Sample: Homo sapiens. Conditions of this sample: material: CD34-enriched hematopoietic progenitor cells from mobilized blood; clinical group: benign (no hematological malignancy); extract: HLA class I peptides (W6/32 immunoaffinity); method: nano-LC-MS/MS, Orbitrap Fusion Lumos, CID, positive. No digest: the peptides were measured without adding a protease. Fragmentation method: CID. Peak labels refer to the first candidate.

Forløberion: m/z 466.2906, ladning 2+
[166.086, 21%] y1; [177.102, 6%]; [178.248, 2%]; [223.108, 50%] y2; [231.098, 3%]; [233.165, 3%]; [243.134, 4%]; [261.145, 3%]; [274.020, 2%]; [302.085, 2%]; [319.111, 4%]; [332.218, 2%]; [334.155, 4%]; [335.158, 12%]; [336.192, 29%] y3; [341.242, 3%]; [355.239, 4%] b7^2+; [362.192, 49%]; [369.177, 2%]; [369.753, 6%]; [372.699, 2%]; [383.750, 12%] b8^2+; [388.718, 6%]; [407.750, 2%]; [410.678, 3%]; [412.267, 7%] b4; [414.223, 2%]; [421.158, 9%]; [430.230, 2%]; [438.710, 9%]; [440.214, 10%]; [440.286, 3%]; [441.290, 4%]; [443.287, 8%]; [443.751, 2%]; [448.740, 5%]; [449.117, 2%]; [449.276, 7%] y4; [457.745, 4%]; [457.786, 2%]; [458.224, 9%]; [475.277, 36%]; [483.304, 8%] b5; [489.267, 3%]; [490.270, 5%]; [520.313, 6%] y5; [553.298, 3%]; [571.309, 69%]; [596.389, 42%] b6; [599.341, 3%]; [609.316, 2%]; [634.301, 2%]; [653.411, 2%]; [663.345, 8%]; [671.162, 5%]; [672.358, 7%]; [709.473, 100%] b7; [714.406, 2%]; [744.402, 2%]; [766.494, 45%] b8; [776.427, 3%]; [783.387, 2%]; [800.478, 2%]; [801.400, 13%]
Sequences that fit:
  GRVVALLGF 0.99
Explained intensity: 48%; Cleavages seen: 5 of 8; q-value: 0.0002; Protein match: Bcl-2 homologous antagonist/killer (BAK1, Q16611); Location: 126-134; Neutral mass: 930.567 Da